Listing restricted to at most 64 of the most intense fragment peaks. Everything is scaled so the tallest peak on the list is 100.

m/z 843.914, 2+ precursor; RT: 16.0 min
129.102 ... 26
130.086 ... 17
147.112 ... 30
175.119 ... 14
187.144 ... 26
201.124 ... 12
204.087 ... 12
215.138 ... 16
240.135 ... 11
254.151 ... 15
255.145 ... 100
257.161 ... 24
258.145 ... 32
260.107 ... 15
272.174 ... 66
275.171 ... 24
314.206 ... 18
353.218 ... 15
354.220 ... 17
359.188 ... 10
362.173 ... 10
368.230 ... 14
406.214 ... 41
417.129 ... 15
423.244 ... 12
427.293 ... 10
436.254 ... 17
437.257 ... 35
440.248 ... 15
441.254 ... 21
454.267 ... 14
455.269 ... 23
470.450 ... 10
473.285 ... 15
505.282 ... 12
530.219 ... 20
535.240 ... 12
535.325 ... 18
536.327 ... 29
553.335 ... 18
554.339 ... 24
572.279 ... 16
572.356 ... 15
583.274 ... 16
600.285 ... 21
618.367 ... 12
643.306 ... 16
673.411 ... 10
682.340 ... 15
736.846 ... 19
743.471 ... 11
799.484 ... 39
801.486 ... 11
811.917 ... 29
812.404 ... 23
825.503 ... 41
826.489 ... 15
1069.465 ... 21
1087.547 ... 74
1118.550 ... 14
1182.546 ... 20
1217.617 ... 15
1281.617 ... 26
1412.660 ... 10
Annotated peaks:
m/z 147.11: y1
m/z 275.17: y2
m/z 406.21: y3
m/z 505.28: y4
m/z 618.37: y5
m/z 1087.55: y9
m/z 736.85: y12^2
m/z 215.14: b2
m/z 362.17: b3
m/z 600.29: b5
m/z 1069.47: b9
m/z 535.24: b9^2
m/z 1182.55: b10
m/z 1281.62: b11
m/z 1412.66: b12
m/z 129.10: y1-H2O
m/z 130.09: y1-NH3
m/z 257.16: y2-H2O
m/z 258.15: y2-NH3
m/z 1118.55: b10-CH4SO
m/z 1217.62: b11-CH4SO
m/z 187.14: a2
m/z 811.92: precursor-CH4SO^2
m/z 583.27: internal-PDQEL
m/z 682.34: internal-PDQELV
Sequences that fit: {"TIM[+15.9949]THPDQELVMQK": 0.98}
PTMs: oxidation on M3
Elemental formula: C71H119N19O24S2
Intensity explained: 41%
Precursor neutral mass: 1685.813 Da

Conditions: The study covers Candidatus Kuenenia stuttgartensis and Candidatus Brocadia sapporoensis. Sample details: material: enrichment culture biomass. Digestion was done with trypsin. Mass spectrometer: Q Exactive. Fragmentation method: HCD.